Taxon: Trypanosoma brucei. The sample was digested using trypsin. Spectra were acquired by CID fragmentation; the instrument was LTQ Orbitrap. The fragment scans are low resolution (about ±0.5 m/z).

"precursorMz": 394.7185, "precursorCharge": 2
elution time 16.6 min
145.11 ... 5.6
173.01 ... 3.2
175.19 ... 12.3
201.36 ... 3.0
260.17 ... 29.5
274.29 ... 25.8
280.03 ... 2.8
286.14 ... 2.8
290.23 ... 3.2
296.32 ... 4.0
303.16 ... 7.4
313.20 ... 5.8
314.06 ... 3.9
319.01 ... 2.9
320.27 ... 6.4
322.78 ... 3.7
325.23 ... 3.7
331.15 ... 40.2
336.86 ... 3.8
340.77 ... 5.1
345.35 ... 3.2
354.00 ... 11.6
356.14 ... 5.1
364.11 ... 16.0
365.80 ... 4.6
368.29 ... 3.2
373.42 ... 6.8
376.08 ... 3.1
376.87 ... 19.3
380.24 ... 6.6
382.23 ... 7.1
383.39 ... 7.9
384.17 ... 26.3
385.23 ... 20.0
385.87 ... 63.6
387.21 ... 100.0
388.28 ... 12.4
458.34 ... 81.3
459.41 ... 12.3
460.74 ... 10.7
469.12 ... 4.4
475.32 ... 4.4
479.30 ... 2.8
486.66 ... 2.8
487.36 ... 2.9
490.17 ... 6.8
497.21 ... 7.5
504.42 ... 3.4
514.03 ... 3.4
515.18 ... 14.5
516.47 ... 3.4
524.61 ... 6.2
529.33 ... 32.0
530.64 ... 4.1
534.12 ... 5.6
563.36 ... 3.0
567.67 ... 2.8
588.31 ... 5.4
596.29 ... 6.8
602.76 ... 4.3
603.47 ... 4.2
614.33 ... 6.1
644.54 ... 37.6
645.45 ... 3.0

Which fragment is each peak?
- 145.11: b2
- 175.19: y1
- 260.17: b3
- 274.29: y2
- 313.20: b4-18
- 331.15: b4
- 384.17: b5-18
- 385.87: precursor-18^2
- 387.21: y3
- 388.28: y3 iso1
- 458.34: y4
- 459.41: y4 iso1
- 497.21: b6-18
- 515.18: b6
- 529.33: y5
- 596.29: b7-18
- 614.33: b7
- 644.54: y6
- 645.45: y6 iso1

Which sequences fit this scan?
SGDAAIVR, confident

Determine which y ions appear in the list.
y1, y2, y3, y4, y5 and y6.

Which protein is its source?
Elongation factor 1-alpha 1 (TEF1, P86934), residues 384 to 391; number of other genes with the same peptide: 1.

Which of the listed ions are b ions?
b2, b3, b4, b6 and b7.